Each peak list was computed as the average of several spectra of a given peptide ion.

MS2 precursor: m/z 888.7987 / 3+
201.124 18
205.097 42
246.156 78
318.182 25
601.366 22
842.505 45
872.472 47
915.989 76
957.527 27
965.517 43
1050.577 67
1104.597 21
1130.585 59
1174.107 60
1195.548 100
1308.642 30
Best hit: FGLSC(+57.02)GLVSPEREKFDQLLLEAR, 99%
PTMs: carbamidomethylation on C5 | Elemental formula: C118H190N32O36S | Calculated mass: 2663.3741 Da | Share of listed intensity explained: 83% | Protein's organism: Escherichia coli
Fragment assignments: {"y2": 246.156, "y15²⁺": 915.989, "y18²⁺": 1050.577, "y20²⁺": 1174.107, "y19²⁺": 1130.585, "y14²⁺": 872.472, "y7": 842.505, "y16²⁺": 965.517, "b2": 205.097, "y8": 957.527, "b3": 318.182, "y5": 601.366, "y9": 1104.597, "internal-LS": 201.124}

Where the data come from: Species sampled: Escherichia coli. Method used for fragmentation: HCD.